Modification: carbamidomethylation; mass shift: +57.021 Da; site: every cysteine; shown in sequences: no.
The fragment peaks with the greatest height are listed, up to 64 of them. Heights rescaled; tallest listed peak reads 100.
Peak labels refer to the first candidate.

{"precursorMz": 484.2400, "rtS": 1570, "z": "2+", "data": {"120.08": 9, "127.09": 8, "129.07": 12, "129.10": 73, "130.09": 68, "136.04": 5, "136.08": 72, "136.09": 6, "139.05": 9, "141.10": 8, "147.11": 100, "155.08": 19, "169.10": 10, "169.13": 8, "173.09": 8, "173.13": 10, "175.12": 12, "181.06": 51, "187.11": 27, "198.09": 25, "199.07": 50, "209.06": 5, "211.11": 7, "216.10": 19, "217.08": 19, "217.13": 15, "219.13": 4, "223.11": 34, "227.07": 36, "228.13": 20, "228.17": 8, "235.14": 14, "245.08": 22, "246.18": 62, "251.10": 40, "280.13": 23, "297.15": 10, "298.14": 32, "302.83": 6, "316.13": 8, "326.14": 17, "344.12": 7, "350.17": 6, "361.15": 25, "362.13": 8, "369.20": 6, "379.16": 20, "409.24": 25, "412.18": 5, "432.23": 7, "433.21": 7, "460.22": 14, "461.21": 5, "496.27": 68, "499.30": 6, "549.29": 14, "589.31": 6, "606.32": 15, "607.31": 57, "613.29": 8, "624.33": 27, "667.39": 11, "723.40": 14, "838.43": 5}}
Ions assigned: 129.10 y1-H2O, 130.09 y1-NH3, 136.08 immonium Y, 147.11 y1, 198.09 int. QS-H2O, 216.10 int. QS, 217.08 a2, 223.11 int. SY-CO, 227.07 b2-H2O, 228.13 int. VQ, 228.17 y2-H2O, 245.08 b2, 246.18 y2, 251.10 int. SY, 326.14 b3-H2O, 350.17 int. SYV, 361.15 int. QSY-H2O, 379.16 int. QSY, 409.24 y3, 496.27 y4, 606.32 y5-H2O, 607.31 y5-NH3, 624.33 y5, 723.40 y6, 838.43 y7
Likeliest peptide: EDVQSYVK
Probability correct: 99%
Mods: none; Mass error: -0.4 ppm; Intensity explained: 65%; From protein: Acetyltransferase component of pyruvate dehydrogenase complex (aceF, B4F0Y7); Location: 350-357; Precursor neutral mass: 966.465 Da; Stretches of unproven order: none

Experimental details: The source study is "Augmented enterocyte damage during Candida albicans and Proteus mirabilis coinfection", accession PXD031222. Species listed for the study: Candida albicans and Proteus mirabilis HI4320. The proteins had been digested by trypsin. Instrument = Q Exactive HF.